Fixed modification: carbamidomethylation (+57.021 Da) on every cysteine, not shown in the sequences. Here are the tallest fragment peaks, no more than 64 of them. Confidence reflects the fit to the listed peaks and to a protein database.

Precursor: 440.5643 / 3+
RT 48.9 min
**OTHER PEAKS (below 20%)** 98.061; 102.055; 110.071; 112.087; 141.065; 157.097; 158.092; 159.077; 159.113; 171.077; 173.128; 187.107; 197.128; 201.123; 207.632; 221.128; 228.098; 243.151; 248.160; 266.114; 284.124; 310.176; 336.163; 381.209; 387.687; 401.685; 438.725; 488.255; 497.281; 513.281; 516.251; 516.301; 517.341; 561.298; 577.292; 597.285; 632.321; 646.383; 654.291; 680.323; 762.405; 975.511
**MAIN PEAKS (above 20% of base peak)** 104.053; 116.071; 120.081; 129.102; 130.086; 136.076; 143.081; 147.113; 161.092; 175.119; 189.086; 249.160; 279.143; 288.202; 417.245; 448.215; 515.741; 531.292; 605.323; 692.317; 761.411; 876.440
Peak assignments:
175.119	y1 +R
517.341	y4 +TIK
646.383	y5 +E
761.411	y6 +D
381.209	y6(2+)
876.440	y7 +D
438.725	y7(2+)
975.511	y8 +V
488.255	y8(2+)
189.086	b2 +ST
158.092	y1-NH3
171.077	b2-H2O
228.098	b3-H2O
161.092	a2
102.055	imm. E
112.087	imm. R-NH3
Interpretation: STGVVDDETIKR
Conf.: confident, 99%
Formula: C54H94N16O22; Mass error: -1.4 ppm; Intensity explained: 25%; Protein: Peptidase metallopeptidase domain-containing protein (LOC100802398, I1N5Y2); Organism: Glycine max; Neutral mass: 1318.671 Da; Order taken from the database: S1-T2, G3-V4, T9-K11

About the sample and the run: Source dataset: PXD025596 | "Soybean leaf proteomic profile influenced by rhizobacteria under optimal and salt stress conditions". Organism(s): Glycine max. Sample details: material: leaf; setting: growth chamber, vermiculite; time: 28 days after planting. The peptides come from proteins digested with trypsin. The experiment used Q Exactive HF as its mass spectrometer.